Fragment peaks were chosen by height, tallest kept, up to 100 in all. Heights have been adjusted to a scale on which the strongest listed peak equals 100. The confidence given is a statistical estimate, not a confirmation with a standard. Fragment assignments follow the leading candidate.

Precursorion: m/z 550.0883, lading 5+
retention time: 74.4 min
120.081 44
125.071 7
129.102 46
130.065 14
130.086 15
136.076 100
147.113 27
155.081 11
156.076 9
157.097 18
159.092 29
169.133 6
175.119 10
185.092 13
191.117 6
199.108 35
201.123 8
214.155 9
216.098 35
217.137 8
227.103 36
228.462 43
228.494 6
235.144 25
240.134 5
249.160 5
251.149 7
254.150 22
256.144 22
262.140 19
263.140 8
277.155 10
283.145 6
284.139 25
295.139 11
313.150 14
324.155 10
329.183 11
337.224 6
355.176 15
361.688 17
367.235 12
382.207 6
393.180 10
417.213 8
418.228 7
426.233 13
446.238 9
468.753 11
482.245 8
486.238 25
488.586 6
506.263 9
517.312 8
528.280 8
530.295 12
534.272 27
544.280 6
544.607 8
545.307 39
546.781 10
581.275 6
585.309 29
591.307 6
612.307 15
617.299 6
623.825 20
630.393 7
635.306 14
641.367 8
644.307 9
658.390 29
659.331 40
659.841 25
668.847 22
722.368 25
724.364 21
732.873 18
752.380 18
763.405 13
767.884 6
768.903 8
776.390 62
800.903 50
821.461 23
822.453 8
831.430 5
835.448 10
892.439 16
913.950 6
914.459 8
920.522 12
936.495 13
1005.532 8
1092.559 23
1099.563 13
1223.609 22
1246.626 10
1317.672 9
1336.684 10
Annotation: 156.076 -> y1+, 486.238 -> y4+, 585.309 -> y5+, 722.368 -> y6+, 361.688 -> y6++, 835.448 -> y7+, 418.228 -> y7++, 936.495 -> y8+, 468.753 -> y8++, 1099.563 -> y9+, 1246.626 -> y10+, 623.825 -> y10++, 1317.672 -> y11+, 659.331 -> y11++, 752.380 -> y12++, 800.903 -> y13++, 534.272 -> y13+++, 913.950 -> y15++, 446.238 -> b4+, 545.307 -> b5+, 658.390 -> b6+, 821.461 -> b7+, 920.522 -> b8+, 1092.559 -> y18-H2O++, 528.280 -> b5-NH3+, 641.367 -> b6-NH3+, 517.312 -> a5+, 630.393 -> a6+, 254.150 -> PGV internal, 324.155 -> PEP internal, 355.176 -> PWA internal, 367.235 -> PGVI internal, 417.213 -> YPGV internal, 530.295 -> PGVIY internal, 581.275 -> PEPWA internal, 120.081 -> immonium F, 136.076 -> immonium Y, 159.092 -> immonium W, 914.459 -> y15++ M+1
First choice: KYPGVIYVPEPWAFYTLHVSSRH
Estimated confidence: high, 99%
Modified residues: none; Monoisotopic mass: 2745.4067 Da; Share of listed intensity explained: 46%; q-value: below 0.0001; Source protein: Ceroid-lipofuscinosis neuronal protein 6 (CLN6, Q9NWW5); Protein positions: 289-311; Precursor neutral mass: 2745.405 Da; Order not fixed by the main ion series: K1-G4, P9-E10, S20-R22

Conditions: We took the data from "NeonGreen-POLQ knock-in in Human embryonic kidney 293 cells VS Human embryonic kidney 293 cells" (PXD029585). Taxon: Homo sapiens. Recorded for this sample: strain: HEK-293T; material: nuclear extract; extract: mNeonGreen-Trap immunoprecipitation. Proteins were digested with trypsin. Setup: Orbitrap Exploris 480, HCD.